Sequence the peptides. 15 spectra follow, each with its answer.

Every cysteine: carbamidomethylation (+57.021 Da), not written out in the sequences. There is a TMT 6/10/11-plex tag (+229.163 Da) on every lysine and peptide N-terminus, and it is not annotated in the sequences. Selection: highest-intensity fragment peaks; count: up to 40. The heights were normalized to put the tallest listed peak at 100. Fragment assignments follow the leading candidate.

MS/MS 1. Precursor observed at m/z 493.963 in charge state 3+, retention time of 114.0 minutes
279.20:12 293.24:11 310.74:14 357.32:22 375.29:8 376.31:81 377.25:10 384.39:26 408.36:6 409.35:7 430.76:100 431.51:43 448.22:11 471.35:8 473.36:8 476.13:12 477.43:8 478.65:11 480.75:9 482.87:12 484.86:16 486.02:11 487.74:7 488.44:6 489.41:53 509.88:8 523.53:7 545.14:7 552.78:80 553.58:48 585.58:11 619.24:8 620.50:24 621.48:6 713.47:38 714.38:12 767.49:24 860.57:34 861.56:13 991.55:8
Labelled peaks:
* 376.31 = y1+
* 489.41 = y2+
* 620.50 = y3+
* 310.74 = y3++
* 767.49 = y4+
* 384.39 = y4++
* 448.22 = y5++
* 293.24 = b3++
* 713.47 = b4+
* 357.32 = b4++
* 860.57 = b5+
* 430.76 = b5++
* 991.55 = b6+
* 552.78 = b7++
* 471.35 = y2-H2O+
* 375.29 = y4-H2O++
* 377.25 = y1+ 13C
* 621.48 = y3+ 13C
* 714.38 = b4+ 13C
* 861.56 = b5+ 13C
Sequence: QQVQFMLK
Assignment confidence: 99%

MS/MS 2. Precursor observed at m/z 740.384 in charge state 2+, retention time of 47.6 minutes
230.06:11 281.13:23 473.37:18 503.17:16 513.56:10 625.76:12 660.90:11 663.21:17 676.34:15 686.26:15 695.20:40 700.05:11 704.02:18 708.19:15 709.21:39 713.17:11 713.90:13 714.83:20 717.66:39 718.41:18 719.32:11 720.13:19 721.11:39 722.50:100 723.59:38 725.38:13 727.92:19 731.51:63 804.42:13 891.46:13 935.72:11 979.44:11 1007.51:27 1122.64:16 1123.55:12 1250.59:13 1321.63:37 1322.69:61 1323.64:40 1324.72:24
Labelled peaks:
* 473.37 = y2+
* 804.42 = y6+
* 891.46 = y7+
* 1122.64 = y10+
* 676.34 = b6+
* 1007.51 = b10+
* 731.51 = precursor-H2O++
* 1123.55 = y10+ 13C
Sequence: GAGSSSGCGGPK
Assignment confidence: 90%

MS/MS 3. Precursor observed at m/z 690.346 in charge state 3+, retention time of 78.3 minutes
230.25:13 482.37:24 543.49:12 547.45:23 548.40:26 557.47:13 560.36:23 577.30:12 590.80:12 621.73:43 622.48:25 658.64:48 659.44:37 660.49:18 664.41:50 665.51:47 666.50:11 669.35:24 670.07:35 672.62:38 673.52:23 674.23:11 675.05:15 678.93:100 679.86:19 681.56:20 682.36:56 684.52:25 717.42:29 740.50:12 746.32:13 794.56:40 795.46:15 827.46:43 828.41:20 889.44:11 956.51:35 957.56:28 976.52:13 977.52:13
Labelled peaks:
* 482.37 = y4+
* 740.50 = y7+
* 827.46 = y8+
* 956.51 = y9+
* 547.45 = y10++
* 590.80 = y11++
* 664.41 = b4+
* 889.44 = b7+
* 976.52 = b8+
* 557.47 = b9++
* 621.73 = b10++
* 794.56 = b14++
* 548.40 = b9-H2O++
* 684.52 = precursor-H2O+++
* 828.41 = y8+ 13C
* 957.56 = y9+ 13C
Sequence: DTAFPGASHESSGNPPLR
Assignment confidence: 90%

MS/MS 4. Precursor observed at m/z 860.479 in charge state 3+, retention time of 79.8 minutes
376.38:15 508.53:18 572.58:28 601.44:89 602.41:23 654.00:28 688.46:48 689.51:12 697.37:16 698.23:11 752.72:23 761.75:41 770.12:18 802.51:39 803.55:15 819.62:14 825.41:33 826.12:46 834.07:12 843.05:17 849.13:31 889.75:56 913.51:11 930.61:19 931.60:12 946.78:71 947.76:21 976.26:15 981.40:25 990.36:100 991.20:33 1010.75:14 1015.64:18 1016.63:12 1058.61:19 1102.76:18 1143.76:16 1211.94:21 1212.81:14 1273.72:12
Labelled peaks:
* 376.38 = y1+
* 601.44 = y3+
* 688.46 = y4+
* 802.51 = y5+
* 930.61 = y6+
* 1058.61 = y7+
* 1273.72 = y9+
* 819.62 = b3+
* 1015.64 = b5+
* 508.53 = b5++
* 1143.76 = b6+
* 572.58 = b6++
* 654.00 = b7++
* 697.37 = b8++
* 761.75 = b9++
* 825.41 = b10++
* 889.75 = b11++
* 946.78 = b12++
* 990.36 = b13++
* 1102.76 = b15++
* 913.51 = y6-NH3+
* 602.41 = y3+ 13C
* 689.51 = y4+ 13C
* 803.55 = y5+ 13C
* 1016.63 = b5+ 13C
Sequence: MKTPVQYSQQQNSPQK
Assignment confidence: 99%

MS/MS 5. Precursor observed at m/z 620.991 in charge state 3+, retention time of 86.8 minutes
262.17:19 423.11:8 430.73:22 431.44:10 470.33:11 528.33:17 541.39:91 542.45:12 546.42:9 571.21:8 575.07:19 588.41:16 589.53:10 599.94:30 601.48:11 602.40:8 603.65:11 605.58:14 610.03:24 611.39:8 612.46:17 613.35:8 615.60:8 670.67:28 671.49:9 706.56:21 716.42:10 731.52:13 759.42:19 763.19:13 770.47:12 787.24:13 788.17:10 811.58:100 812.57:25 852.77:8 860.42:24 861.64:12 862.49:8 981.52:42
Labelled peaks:
* 716.42 = y6+
* 546.42 = y9++
* 731.52 = y12++
* 528.33 = b3+
* 770.47 = b5+
* 670.67 = b10++
* 423.11 = y3+ or y7++
Sequence: GIQIECSQGHVFTR
Assignment confidence: 90%

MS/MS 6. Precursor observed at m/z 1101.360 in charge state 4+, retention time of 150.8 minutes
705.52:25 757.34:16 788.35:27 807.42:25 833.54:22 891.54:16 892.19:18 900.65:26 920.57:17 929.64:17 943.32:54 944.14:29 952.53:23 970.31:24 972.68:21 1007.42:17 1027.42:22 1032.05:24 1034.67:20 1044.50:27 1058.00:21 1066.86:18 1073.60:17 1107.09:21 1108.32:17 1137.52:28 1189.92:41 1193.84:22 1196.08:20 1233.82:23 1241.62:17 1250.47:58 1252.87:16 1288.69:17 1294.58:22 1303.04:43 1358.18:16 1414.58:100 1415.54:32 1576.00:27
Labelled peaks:
* 705.52 = y4+
* 833.54 = y6+
* 920.57 = y7+
* 1576.00 = y13+
* 952.53 = y16++
* 757.34 = b9++
* 900.65 = b12++
* 972.68 = b14++
* 1137.52 = b18++
* 1193.84 = b19++
* 1250.47 = b20++
* 1358.18 = b22++
* 1414.58 = b23++
Sequence: KIDALLDWVTSVGSSGGQLLTNLPGMEQLSGASLEK
Assignment confidence: 90%

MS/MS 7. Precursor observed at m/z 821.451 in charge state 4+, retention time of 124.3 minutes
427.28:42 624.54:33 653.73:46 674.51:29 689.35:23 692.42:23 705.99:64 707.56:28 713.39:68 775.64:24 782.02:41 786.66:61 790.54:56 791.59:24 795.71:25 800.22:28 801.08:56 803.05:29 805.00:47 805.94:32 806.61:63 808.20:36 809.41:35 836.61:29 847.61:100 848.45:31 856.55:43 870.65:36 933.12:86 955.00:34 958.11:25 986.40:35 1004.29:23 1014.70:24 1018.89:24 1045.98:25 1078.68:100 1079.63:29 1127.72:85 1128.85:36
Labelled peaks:
* 674.51 = y6+
* 775.64 = y7+
* 1127.72 = y11+
* 786.66 = y13++
* 1018.89 = y17++
* 803.05 = y20+++
* 836.61 = y21+++
* 689.35 = b4+
* 856.55 = b13++
* 1078.68 = b15++
* 847.61 = b13-H2O++
* 1128.85 = y11+ 13C
Sequence: QSMISTQNQYSTLSKPAALTGTLEVR
Assignment confidence: 90%

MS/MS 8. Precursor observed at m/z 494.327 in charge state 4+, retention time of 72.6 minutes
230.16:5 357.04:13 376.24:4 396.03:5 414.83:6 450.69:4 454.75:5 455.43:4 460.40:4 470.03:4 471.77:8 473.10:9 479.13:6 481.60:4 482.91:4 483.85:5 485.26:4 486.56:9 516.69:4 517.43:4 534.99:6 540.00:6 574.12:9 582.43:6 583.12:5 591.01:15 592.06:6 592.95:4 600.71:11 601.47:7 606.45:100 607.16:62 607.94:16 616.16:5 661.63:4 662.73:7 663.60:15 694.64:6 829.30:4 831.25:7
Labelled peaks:
* 376.24 = y1+
* 460.40 = y4++
* 574.12 = y6++
* 694.64 = y8++
* 471.77 = b4++
Sequence: KLQNLEGKK
Assignment confidence: 90%

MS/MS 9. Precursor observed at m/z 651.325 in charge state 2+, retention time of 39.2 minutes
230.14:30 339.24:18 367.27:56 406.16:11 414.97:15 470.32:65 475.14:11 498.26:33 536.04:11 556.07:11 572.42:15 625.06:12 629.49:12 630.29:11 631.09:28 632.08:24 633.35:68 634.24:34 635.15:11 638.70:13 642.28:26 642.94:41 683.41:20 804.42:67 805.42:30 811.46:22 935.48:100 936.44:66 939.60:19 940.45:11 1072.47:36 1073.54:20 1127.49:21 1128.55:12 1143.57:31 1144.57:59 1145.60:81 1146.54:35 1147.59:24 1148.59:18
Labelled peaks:
* 804.42 = y7+
* 935.48 = y8+
* 367.27 = b1+
* 498.26 = b2+
* 683.41 = b4+
* 811.46 = b5+
* 939.60 = b6+
* 536.04 = b7++
* 1127.49 = b8+
* 339.24 = a1+
* 470.32 = a2+
* 642.28 = precursor-H2O++
* 805.42 = y7+ 13C
* 936.44 = y8+ 13C
* 940.45 = b6+ 13C
* 1128.55 = b8+ 13C
Sequence: HMGQQQMGR
Assignment confidence: 99%

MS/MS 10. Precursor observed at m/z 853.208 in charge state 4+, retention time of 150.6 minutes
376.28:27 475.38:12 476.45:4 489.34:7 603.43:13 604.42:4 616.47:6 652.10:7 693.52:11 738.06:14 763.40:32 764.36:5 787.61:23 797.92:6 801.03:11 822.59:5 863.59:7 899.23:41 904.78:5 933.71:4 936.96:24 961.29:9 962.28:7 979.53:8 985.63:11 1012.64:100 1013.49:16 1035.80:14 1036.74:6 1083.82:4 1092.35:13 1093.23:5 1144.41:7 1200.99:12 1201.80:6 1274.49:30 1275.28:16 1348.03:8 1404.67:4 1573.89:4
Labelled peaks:
* 376.28 = y1+
* 475.38 = y2+
* 603.43 = y3+
* 863.59 = y5+
* 904.78 = b13++
* 961.29 = b14++
* 1144.41 = b17++
* 1200.99 = b18++
* 1274.49 = b19++
* 1348.03 = b20++
* 1404.67 = b21++
* 1092.35 = y16-H2O++
* 476.45 = y2+ 13C
* 604.42 = y3+ 13C
Sequence: FYPENAEEELVQEITQHLFFLQVK
Assignment confidence: 90%

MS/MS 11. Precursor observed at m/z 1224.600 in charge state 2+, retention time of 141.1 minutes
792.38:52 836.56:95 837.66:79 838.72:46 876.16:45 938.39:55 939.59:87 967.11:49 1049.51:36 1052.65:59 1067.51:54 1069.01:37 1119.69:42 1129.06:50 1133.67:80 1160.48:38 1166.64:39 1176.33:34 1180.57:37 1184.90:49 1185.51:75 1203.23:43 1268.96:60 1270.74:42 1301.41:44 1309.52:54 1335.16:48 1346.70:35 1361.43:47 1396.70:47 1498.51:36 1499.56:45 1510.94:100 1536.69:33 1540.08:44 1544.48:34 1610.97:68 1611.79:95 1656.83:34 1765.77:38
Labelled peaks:
* 938.39 = y8+
* 1067.51 = y9+
* 1180.57 = y10+
* 1309.52 = y11+
* 1396.70 = y12+
* 1656.83 = y14+
* 792.38 = b5+
* 939.59 = b6+
* 1052.65 = b7+
* 1510.94 = b11+
Sequence: VNGEYFLSELEPATEYMAR
Assignment confidence: 90%

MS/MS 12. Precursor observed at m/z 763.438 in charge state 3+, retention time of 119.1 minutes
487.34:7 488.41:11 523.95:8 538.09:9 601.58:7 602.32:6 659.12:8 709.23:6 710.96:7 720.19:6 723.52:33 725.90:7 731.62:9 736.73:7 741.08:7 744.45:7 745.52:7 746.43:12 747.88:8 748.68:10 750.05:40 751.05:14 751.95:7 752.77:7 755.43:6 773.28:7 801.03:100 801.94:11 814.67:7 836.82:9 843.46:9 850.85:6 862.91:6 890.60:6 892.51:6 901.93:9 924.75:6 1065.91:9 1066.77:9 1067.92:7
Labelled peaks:
* 487.34 = y4+
* 843.46 = y7+
* 801.03 = y14++
* 488.41 = b5++
* 538.09 = b6++
* 659.12 = b8++
* 723.52 = b9++
* 773.28 = b10++
* 836.82 = b11++
* 901.93 = b12++
Sequence: KTLSSVQNEVQEALQR
Assignment confidence: 99%

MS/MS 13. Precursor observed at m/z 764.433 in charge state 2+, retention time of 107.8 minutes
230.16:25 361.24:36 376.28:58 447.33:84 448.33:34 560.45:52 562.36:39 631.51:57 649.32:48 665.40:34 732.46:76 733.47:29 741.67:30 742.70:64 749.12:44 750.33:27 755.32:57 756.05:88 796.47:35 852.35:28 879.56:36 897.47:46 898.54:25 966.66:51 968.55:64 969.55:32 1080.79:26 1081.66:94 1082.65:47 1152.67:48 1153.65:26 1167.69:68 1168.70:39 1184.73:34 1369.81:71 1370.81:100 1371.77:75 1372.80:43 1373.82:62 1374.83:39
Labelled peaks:
* 376.28 = y1+
* 447.33 = y2+
* 560.45 = y3+
* 631.51 = y4+
* 732.46 = y5+
* 879.56 = y6+
* 966.66 = y7+
* 1080.79 = y8+
* 1167.69 = y9+
* 361.24 = b1+
* 562.36 = b3+
* 649.32 = b4+
* 796.47 = b5+
* 897.47 = b6+
* 968.55 = b7+
* 1081.66 = b8+
* 1152.67 = b9+
* 755.32 = precursor-H2O++
* 733.47 = y5+ 13C
* 898.54 = b6+ 13C
* 969.55 = b7+ 13C
* 1082.65 = b8+ 13C
* 1153.65 = b9+ 13C
* 1168.70 = y9+ 13C
Sequence: MSNSFTAIAK
Assignment confidence: 99%

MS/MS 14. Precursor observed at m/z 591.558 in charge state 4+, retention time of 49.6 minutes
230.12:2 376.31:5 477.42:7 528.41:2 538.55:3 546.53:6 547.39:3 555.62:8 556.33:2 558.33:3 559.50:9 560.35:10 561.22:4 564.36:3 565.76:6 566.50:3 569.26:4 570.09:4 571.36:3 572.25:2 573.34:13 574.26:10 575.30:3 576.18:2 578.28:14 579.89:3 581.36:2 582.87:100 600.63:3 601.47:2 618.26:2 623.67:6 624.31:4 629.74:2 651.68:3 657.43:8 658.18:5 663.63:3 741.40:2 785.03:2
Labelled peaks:
* 376.31 = y1+
* 477.42 = y2+
* 785.03 = b12++
* 555.62 = y10-H2O++ or y10-NH3++
Sequence: DDKGSTSSTSGSSGSSTK
Assignment confidence: 90%

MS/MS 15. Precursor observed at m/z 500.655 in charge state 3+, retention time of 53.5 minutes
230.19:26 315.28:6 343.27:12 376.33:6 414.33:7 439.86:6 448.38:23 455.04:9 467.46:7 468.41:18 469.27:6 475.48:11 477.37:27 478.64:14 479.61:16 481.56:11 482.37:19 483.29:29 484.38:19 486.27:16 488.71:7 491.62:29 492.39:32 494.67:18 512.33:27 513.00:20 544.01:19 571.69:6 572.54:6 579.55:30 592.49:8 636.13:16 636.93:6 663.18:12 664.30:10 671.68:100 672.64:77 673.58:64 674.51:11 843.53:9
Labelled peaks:
* 376.33 = y1+
* 477.37 = y2+
* 592.49 = y3+
* 475.48 = y4++
* 544.01 = y5++
* 579.55 = y6++
* 343.27 = b1+
* 414.33 = b2+
* 455.04 = b4++
* 512.33 = b5++
* 315.28 = a1+
* 494.67 = precursor-H2O+++
Sequence: LAHKDTK
Assignment confidence: 99%

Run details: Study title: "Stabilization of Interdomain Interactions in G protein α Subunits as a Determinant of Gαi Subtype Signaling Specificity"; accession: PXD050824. Biological source: Homo sapiens. On-bead tryptic digestion of proximity-labeled proteins, TMT 11-plex labeling, high-pH reversed-phase fractionation into eight fractions; nanoLC C18 50 cm, Orbitrap Fusion with multinotch SPS-MS3 quantitation. Digest: trypsin. Instrument = Orbitrap Fusion; fragmentation = CID. Fragment tolerance: 0.5 m/z.